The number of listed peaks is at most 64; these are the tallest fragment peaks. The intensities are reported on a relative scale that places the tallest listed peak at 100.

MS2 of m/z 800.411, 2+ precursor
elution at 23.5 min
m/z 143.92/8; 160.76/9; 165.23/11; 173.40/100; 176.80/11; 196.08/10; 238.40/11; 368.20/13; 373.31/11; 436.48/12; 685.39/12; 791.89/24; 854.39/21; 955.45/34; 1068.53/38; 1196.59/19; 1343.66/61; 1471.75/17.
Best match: KQFQLTYASSPSSR
Probability: 90%
Elemental formula: C70H110N20O23
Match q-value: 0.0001
Protein: Lipoprotein (FEAC_28390, A0A0D8FR37)
Taxon: Ferrimicrobium acidiphilum
Neutral mass: 1598.807 Da
Order taken from the database: K1-Q2, Y7-R14
What each peak is:
m/z 143.92/8 = ?; 160.76/9 = ?; 165.23/11 = ?; 173.40/100 = ?; 176.80/11 = ?; 196.08/10 = ?; 238.40/11 = ?; 368.20/13 = ?; 373.31/11 = ?; 436.48/12 = ?; 685.39/12 = ?; 791.89/24 = prec-NH3 2+; 854.39/21 = y8; 955.45/34 = y9; 1068.53/38 = y10; 1196.59/19 = y11; 1343.66/61 = y12; 1471.75/17 = ?.

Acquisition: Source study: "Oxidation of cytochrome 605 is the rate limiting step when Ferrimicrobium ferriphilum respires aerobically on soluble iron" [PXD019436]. The sample was obtained from Ferrimicrobium acidiphilum DSM 19497. Sample details: run type: fraction series; strain: DSM 19497; material: cells; fraction: basic reverse phase fraction 10. Proteolytic enzyme: trypsin. Recorded with HCD fragmentation (instrument: Orbitrap Fusion).